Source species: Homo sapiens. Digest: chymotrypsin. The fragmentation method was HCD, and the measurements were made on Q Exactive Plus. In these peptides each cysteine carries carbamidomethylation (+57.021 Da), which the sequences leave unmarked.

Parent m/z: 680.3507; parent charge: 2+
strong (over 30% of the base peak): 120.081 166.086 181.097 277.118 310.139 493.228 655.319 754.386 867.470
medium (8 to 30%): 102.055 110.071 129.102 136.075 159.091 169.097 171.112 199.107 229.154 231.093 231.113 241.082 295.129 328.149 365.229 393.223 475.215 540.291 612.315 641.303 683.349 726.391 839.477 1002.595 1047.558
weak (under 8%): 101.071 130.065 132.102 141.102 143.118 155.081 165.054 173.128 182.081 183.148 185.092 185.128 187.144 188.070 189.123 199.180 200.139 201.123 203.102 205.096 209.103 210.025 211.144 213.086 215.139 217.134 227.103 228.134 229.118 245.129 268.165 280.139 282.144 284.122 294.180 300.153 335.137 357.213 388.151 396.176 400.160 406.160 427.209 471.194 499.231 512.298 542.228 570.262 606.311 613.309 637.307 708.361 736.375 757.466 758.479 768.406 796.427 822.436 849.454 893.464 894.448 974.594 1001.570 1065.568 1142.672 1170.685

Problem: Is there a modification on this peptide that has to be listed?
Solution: Modifications to report: none.

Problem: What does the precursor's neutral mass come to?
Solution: Result 1358.687 Da; calc: (m/z − 1.00728) × 2.

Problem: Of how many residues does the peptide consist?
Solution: Length: 12 residues.

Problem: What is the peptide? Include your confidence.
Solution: {"IAAHFDVLPTEF": "99%"}

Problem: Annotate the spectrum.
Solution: 166.086 is y1 +F; 295.129 is y2 +E; 396.176 is y3 +T; 493.228 is y4 +P; 606.311 is y5 +L; 185.128 is b2 +IA; 393.223 is b4 +AH; 540.291 is b5 +F; 655.319 is b6 +D; 754.386 is b7 +V; 867.470 is b8 +L; 1065.568 is b10 +PT; 277.118 is y2-H2O; 475.215 is y4-H2O; 637.307 is b6-H2O; 736.375 is b7-H2O; 849.454 is b8-H2O; 1047.558 is b10-H2O; 365.229 is a4; 512.298 is a5; 726.391 is a7; 839.477 is a8; 171.112 is internal-PT-CO; 181.097 is internal-PT-H2O; 183.148 is internal-LP-CO; 199.107 is internal-PT; 209.103 is internal-AH; 211.144 is internal-LP; 280.139 is internal-AAH; 310.139 is internal-PTE-H2O; 328.149 is internal-PTE; 400.160 is internal-HFD; 427.209 is internal-AAHF; 471.194 is internal-AHFD; 499.231 is internal-HFDV; 102.055 is immonium E; 110.071 is immonium H; 120.081 is immonium F

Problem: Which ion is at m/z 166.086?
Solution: The ion observed at m/z 166.086 is y1. It represents the last residue (F), charge 1+.

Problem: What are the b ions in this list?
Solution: b2, b4, b5, b6, b7, b8 and b10.

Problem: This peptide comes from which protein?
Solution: Receptor-type tyrosine-protein phosphatase delta (PTPRD, P23468), residues 1192 to 1203.

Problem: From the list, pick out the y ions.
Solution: y1, y2, y3, y4 and y5.